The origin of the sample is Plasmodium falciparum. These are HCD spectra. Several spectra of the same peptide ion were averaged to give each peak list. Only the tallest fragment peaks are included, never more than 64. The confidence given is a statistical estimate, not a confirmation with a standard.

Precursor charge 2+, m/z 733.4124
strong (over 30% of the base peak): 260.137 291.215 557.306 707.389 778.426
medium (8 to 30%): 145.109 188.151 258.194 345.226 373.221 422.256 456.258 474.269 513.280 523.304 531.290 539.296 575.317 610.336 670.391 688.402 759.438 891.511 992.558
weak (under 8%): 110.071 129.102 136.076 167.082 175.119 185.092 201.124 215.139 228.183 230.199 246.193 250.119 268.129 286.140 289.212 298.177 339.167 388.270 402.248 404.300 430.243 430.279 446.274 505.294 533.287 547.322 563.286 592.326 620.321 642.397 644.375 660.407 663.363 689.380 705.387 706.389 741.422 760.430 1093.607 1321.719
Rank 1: [iTRAQ4plex]-DITTLAPSTMK[iTRAQ4plex] [near certain]
Modifications: an iTRAQ 4-plex tag on the N-terminus and an iTRAQ 4-plex tag on K11
Share of listed intensity explained: 77%
Bonds covered: 10 of 10
Protein's organism: Plasmodium falciparum
Fragment assignments:
291.22  y1
422.26  y2
523.30  y3
610.34  y4
707.39  y5
778.43  y6
891.51  y7
992.56  y8
1093.61  y9
260.14  b1
373.22  b2
474.27  b3
575.32  b4
688.40  b5
759.44  b6
505.29  y3-H2O
592.33  y4-H2O
689.38  y5-H2O
456.26  b3-H2O
557.31  b4-H2O
670.39  b5-H2O
741.42  b6-H2O
345.23  a2
547.32  a4
660.41  a5
167.08  internal-PS-H2O
185.09  internal-PS
215.14  internal-IT
268.13  internal-PST-H2O
286.14  internal-PST
145.11  whole tag
760.43  b6 13C